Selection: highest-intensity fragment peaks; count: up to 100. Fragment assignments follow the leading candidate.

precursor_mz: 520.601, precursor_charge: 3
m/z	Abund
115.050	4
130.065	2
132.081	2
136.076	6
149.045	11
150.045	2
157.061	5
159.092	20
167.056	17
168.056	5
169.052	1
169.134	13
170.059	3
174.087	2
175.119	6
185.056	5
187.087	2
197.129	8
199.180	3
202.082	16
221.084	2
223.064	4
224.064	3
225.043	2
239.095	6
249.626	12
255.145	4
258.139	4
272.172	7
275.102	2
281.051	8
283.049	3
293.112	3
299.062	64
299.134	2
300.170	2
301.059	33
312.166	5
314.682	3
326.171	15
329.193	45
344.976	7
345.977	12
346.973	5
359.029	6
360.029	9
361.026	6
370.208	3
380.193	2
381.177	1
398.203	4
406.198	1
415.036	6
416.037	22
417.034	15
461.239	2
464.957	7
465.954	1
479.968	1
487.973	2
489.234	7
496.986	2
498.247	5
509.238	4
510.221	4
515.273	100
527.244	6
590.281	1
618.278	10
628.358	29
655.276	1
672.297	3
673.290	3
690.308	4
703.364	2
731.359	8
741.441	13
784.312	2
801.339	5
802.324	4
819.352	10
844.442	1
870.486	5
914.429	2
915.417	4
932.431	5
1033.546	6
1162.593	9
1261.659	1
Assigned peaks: 136.08 is imm Y | 159.09 is imm W | 169.13 is internal PV-CO | 174.09 is a2 | 175.12 is y1 | 185.06 is b2-NH3 | 197.13 is internal PV | 202.08 is b2 | 249.63 is y4-NH3++ | 255.15 is y2-NH3 | 258.14 is y4++ | 272.17 is y2 | 275.10 is internal EY-H2O | 293.11 is internal EY | 299.13 is b3 | 300.17 is internal LW | 312.17 is y3-NH3 | 314.68 is y5++ | 326.17 is internal PVE | 329.19 is y3 | 370.21 is a4 | 380.19 is b4-H2O | 381.18 is b4-NH3 | 398.20 is b4 | 406.20 is internal YEL | 489.23 is internal PVEY | 498.25 is y4-NH3 | 509.24 is b5-H2O | 510.22 is b5-NH3 | 515.27 is y4 | 527.24 is b5 | 618.28 is internal PVEYE | 628.36 is y5 | 672.30 is b6-H2O | 690.31 is b6 | 731.36 is internal PVEYEL | 741.44 is y6 | 801.34 is b7-H2O | 802.32 is b7-NH3 | 819.35 is b7 | 870.49 is y7 | 914.43 is b8-H2O | 915.42 is b8-NH3 | 932.43 is b8 | 1033.55 is y8 | 1162.59 is y9 | 1261.66 is y10
Rank 1: SNPVEYELLWGPR, 0.99
Calculated monoisotopic mass: 1558.7780 Da; Backbone bonds with an ion: 11 of 12; Neutral mass: 1558.781 Da; Stretches of unproven order: S1-N2

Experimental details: Taxonomy: Homo sapiens. The experiment used HCD for fragmentation.